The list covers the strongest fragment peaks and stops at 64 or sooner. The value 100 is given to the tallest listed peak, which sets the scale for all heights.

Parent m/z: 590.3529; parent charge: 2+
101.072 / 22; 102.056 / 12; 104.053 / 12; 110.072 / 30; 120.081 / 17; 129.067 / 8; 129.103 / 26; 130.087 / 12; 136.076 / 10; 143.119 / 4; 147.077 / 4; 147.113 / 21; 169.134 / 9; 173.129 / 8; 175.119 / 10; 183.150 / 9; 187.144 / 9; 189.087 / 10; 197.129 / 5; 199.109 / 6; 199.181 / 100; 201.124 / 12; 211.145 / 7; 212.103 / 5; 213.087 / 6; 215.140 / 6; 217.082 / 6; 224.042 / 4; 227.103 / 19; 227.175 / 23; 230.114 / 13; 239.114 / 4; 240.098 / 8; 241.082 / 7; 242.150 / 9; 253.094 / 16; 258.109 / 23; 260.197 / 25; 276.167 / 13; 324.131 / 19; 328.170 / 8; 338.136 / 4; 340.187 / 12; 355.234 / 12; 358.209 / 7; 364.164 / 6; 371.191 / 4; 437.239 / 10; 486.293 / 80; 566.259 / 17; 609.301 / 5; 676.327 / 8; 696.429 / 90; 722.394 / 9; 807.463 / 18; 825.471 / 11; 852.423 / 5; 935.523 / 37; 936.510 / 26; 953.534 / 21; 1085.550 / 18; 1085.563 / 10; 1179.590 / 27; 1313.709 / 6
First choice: LIQQ[+0.9840]PLPELK
Assignment confidence: near certain, 99%
Modifications: deamidation on Q4
Formula: C55H94N12O16
Calculated monoisotopic mass: 1178.6911 Da
Precursor mass error: +0.1 ppm
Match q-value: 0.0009
Protein: Sucrose-6-phosphate hydrolase (sacA, P07819)
Location: 334-343
Measured neutral mass: 1178.691 Da
Fragment matches: 101.072 is immonium Q | 102.056 is immonium E | 129.103 is y1-H2O | 130.087 is y1-NH3 | 147.113 is y1 | 183.150 is internal PL-CO | 199.109 is internal Q[+0.9840]P-CO | 199.181 is a2 | 211.145 is internal PL | 227.103 is internal Q[+0.9840]P | 227.175 is b2 | 230.114 is internal QQ[+0.9840]-CO | 242.150 is internal IQ | 258.109 is internal QQ[+0.9840] | 260.197 is y2 | 340.187 is internal Q[+0.9840]PL | 355.234 is b3 | 371.191 is internal IQQ[+0.9840] | 437.239 is internal Q[+0.9840]PLP | 486.293 is y4 | 696.429 is y6 | 807.463 is y7-H2O | 825.471 is y7 | 935.523 is y8-H2O | 936.510 is y8-NH3 | 953.534 is y8

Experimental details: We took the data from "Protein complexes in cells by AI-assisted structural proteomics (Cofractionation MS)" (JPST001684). Source organism: Bacillus subtilis subsp. subtilis str. 168. Sample details: strain: 168. Cleaved with trypsin. Measurements were performed with Q Exactive as the instrument.